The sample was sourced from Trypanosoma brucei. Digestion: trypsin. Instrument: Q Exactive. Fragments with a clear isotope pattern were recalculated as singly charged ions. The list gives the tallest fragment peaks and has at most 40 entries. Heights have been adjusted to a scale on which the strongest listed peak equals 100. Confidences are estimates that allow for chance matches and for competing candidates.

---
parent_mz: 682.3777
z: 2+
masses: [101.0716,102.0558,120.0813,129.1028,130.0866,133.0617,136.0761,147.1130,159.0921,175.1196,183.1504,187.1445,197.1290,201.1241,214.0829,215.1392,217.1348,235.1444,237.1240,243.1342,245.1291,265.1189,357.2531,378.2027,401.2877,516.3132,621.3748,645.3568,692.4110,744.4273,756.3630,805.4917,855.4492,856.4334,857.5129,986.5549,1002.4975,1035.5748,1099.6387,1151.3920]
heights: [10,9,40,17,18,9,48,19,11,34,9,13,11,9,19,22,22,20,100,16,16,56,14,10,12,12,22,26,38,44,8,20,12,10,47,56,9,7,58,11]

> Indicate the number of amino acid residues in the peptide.
A total of 11 residues.

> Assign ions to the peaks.
ion	m/z
y1 +R	175.1196
y3 +LI	401.2877
y4 +D	516.3132
y5 +E	645.3568
y6 +V	744.4273
y7 +L	857.5129
y8 +E	986.5549
y9 +L	1099.6387
b2 +TY	265.1189
b3 +L	378.2027
a2	237.1240
internal LE-28	215.1392
internal LE	243.1342
imm(E)	102.0558
imm(Y)	136.0761

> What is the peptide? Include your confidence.
TYLELVEDLIR 99%

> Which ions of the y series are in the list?
y1, y3, y4, y5, y6, y7, y8 and y9.